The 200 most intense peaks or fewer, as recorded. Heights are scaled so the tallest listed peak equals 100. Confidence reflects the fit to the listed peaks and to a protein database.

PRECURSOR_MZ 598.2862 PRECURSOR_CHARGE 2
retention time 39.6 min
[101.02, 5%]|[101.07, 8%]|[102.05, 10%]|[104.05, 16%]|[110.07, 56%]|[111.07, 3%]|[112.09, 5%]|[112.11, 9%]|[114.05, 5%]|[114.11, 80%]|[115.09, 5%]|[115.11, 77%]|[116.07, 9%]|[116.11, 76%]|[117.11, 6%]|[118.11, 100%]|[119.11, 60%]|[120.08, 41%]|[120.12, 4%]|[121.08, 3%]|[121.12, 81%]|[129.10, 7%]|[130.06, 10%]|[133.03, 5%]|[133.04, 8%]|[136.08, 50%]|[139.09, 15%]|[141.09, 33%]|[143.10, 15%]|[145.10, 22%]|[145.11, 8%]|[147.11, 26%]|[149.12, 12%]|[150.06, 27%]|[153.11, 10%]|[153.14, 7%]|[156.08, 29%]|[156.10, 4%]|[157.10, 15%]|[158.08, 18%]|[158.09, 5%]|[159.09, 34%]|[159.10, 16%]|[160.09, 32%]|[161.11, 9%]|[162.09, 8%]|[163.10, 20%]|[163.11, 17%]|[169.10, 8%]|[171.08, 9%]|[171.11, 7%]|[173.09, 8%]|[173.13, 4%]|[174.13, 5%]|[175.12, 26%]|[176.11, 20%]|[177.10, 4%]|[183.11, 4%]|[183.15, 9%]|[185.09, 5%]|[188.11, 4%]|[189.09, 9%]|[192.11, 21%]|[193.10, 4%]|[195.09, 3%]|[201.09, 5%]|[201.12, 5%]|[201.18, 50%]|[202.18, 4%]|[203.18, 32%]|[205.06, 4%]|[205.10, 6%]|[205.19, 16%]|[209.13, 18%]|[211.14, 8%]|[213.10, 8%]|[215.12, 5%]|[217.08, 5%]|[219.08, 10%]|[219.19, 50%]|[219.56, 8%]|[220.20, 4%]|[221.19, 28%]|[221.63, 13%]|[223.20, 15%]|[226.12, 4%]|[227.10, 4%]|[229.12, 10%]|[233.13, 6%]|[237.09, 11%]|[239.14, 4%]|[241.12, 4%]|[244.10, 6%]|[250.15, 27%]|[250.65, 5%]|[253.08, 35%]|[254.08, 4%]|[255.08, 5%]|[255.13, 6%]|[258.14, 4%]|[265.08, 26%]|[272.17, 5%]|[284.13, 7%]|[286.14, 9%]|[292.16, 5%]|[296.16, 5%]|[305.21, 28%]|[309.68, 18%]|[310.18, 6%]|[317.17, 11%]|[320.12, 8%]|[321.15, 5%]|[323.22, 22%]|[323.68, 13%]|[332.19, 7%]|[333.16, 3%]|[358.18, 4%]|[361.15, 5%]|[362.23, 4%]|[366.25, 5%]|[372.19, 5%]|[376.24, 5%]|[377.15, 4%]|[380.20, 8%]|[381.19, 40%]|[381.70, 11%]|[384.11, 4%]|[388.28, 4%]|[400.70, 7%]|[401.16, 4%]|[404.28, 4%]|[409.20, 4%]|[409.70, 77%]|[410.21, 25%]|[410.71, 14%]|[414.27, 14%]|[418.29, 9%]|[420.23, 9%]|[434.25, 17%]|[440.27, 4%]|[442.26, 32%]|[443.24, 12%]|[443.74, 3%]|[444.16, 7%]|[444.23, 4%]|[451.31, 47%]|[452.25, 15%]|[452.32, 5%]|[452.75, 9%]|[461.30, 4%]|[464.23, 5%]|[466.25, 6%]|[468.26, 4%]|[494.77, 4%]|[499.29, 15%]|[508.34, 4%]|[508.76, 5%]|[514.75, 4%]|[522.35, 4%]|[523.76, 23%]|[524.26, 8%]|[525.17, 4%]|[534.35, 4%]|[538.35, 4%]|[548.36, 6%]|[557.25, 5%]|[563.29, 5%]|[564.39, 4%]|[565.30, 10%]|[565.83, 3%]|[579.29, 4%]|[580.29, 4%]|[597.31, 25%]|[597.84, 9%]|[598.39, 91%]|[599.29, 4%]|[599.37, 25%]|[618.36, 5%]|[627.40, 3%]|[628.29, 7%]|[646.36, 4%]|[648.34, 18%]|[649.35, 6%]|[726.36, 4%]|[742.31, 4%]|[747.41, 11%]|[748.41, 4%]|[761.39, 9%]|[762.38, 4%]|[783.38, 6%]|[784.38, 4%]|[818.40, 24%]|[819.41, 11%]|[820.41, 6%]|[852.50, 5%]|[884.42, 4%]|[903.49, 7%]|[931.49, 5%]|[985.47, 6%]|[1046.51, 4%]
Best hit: (itraq8)-HGFDGLDM, probability 98%
Modified residues: an iTRAQ 8-plex tag on the N-terminus | Elemental formula: C45[13C]7H78N13[15N]O16S | Calculated mass: 1194.5646 Da | Share of listed intensity explained: 37% | Backbone bonds with an ion: 7 of 7 | Measured neutral mass: 1194.558 Da | Peptide ends: one end was not made by the enzyme
Explained peaks:
m/z 150.06: y1 +M
m/z 265.08: y2 +D
m/z 442.26: b1 +(itraq8)-H
m/z 499.29: b2 +G
m/z 646.36: b3 +F
m/z 761.39: b4 +D
m/z 381.19: b4^2+
m/z 818.40: b5 +G
m/z 409.70: b5^2+
m/z 931.49: b6 +L
m/z 466.25: b6^2+
m/z 1046.51: b7 +D
m/z 523.76: b7^2+
m/z 372.19: b4-H2O^2+
m/z 400.70: b5-H2O^2+
m/z 514.75: b7-H2O^2+
m/z 414.27: a1
m/z 618.36: a3
m/z 903.49: a6
m/z 286.14: int DGL
m/z 320.12: int GFD
m/z 401.16: int DGLD
m/z 104.05: imm. M
m/z 110.07: imm. H
m/z 305.21: tag ion
m/z 114.11: tag reporter
m/z 115.11: tag reporter
m/z 116.11: tag reporter
m/z 117.11: tag reporter
m/z 118.11: tag reporter
m/z 119.11: tag reporter
m/z 120.12: tag reporter
m/z 121.12: tag reporter
m/z 111.07: imm. H M+1
m/z 381.70: b4^2+ M+1
m/z 410.21: b5^2+ M+1
m/z 410.71: b5^2+ M+2
m/z 524.26: b7^2+ M+1
m/z 819.41: b5 M+1
m/z 820.41: b5 M+2

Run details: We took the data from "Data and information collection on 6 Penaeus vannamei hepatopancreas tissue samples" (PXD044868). The analysed material came from Penaeus vannamei. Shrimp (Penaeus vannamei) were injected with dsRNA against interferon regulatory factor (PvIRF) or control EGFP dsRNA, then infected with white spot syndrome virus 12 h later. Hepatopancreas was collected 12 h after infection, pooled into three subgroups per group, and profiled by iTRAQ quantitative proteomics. Sample details: material: hepatopancreas; treatment: white spot syndrome virus infection; time: 12 h post infection. Digestion protease: trypsin. What were the spectra measured on? Q Exactive HF.